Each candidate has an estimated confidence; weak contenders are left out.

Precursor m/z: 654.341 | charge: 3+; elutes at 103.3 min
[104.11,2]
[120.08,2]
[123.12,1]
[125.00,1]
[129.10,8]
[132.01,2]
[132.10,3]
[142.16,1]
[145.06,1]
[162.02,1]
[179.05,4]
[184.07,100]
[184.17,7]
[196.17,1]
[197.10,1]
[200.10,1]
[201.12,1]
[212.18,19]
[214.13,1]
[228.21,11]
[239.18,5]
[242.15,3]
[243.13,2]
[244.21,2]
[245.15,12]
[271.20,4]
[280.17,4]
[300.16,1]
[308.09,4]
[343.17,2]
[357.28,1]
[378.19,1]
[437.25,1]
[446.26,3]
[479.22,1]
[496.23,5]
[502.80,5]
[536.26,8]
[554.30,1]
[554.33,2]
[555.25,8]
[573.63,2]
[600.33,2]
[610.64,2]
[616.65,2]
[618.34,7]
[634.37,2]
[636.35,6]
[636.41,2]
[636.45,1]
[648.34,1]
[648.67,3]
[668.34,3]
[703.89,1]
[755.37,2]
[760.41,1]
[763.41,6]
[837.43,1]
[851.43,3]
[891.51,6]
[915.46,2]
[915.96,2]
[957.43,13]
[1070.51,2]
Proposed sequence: GREPDLSSDIKERFAQL (confidence 0.99)
Calculated monoisotopic mass: 1960.0014 Da | Observed mass: 1960.001 Da
Marked peaks:
mz,ion
132.10,y1
634.37,y5
763.41,y6
891.51,y7
446.26,y7²⁺
502.80,y8²⁺
703.89,y12²⁺
214.13,b2
343.17,b3
555.25,b5
668.34,b6
755.37,b7
378.19,b7²⁺
957.43,b9
479.22,b9²⁺
1070.51,b10
851.43,b15²⁺
915.46,b16²⁺
242.15,y2-H2O
243.13,y2-NH3
437.25,y7-H2O²⁺
197.10,b2-NH3
648.34,precursor-H2O³⁺
648.67,precursor-NH3³⁺
120.08,Imm-F
915.96,b16²⁺+i

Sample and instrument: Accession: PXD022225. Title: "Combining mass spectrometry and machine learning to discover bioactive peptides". Material from Mus musculus was analysed. Recorded for this sample: material: liver; strain: C57BL/KS; genotype: Lepr db/+; health: lean control; time: age 15 weeks. No digest: the peptides were measured without adding a protease. Fragmentation used: HCD.